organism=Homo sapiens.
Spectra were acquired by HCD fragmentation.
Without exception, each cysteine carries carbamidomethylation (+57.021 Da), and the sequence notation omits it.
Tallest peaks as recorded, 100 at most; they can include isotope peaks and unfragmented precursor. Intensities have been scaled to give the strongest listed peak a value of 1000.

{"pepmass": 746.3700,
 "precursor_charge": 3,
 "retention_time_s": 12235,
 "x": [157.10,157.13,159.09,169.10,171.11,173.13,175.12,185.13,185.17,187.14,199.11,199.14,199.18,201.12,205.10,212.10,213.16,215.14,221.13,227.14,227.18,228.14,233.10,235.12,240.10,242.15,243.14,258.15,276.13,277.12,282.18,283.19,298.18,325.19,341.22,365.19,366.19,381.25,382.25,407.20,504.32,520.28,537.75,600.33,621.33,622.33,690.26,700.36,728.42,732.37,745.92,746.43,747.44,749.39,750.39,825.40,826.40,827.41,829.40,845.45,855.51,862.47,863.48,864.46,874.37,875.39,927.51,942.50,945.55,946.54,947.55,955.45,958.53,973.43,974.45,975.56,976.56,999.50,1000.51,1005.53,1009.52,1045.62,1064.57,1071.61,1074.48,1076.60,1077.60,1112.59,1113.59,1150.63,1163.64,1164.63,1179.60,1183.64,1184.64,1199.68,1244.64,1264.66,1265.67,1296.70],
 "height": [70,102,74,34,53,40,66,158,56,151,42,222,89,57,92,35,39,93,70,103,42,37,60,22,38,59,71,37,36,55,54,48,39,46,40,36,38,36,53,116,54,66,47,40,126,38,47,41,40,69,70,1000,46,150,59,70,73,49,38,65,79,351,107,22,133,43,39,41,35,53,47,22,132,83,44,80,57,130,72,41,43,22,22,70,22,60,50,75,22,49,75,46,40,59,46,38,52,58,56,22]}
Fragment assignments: 157.13 -> a2, 185.13 -> b2, 258.15 -> y2-H2O, 341.22 -> b4, 366.19 -> y6-H2O²⁺, 407.20 -> y3, 520.28 -> y4, 621.33 -> y5, 622.33 -> y5+i, 732.37 -> y6-NH3, 749.39 -> y6, 750.39 -> y6+i, 845.45 -> y7-NH3, 862.47 -> y7, 863.48 -> y7+i, 874.37 -> b9, 955.45 -> b10-H2O, 958.53 -> y8-NH3, 973.43 -> b10, 975.56 -> y8, 1074.48 -> b11, 1076.60 -> y9, 1077.60 -> y9+i, 1163.64 -> y10, 1264.66 -> y11, 1265.67 -> y11+i
Peptide call: IAVGSCNGDVTSTILQTIMEK, 0.90
Elemental formula: C93H161N25O34S2
Error: -8.8 ppm
Explained intensity: 31%
Protein: 26S proteasome non-ATPase regulatory subunit 2 (PSMD2, Q13200)
Residues whose order the peaks leave open: I1-A2, V3-G4, S5-D9, M19-K21